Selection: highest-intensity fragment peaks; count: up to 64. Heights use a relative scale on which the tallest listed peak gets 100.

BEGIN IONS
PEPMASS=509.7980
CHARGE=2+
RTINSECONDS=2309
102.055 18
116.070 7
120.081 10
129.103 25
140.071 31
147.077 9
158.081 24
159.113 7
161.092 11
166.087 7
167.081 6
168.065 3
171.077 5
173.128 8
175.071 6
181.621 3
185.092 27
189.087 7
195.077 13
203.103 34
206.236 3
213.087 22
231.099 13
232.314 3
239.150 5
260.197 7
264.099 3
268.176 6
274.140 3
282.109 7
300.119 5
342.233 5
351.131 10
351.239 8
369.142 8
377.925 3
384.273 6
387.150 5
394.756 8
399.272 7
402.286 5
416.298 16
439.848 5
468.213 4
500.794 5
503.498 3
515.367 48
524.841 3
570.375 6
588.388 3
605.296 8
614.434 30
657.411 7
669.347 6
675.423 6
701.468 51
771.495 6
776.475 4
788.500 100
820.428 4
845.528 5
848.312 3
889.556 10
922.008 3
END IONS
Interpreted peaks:
ion	m/z
y(2)	260.197
y(3)	416.298
y(4)	515.367
y(5)	614.434
y(6)	701.468
y(6)(2+)	351.239
y(7)	788.500
y(7)(2+)	394.756
y(8)	889.556
b(2)	231.099
y(3)-17	399.272
y(6)-18(2+)	342.233
b(2)-18	213.087
b(3)-18	300.119
b(4)-18	387.150
a(1)	102.055
a(2)	203.103
p-18(2+)	500.794
internal-SS-28	147.077
internal-TS-28	161.092
internal-TS-18	171.077
internal-SS	175.071
internal-TS	189.087
internal-SSV	274.140
internal-VRK	384.273
Best match: ETSSVVRKI
Confidence in the match: near certain, 99%
Monoisotopic mass: 1017.5819 Da; Error: -0.4 ppm; Cleavages seen: 7 of 8; Species: Homo sapiens; Order taken from the database: K8-I9

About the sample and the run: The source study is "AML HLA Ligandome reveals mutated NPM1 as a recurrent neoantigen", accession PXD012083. Taxon: Homo sapiens. The sample: material: peripheral blood mononuclear cells; clinical group: acute myeloid leukemia; extract: HLA-bound peptides (immunoprecipitation). No digest: the peptides were measured without adding a protease. Precursors were fragmented using HCD.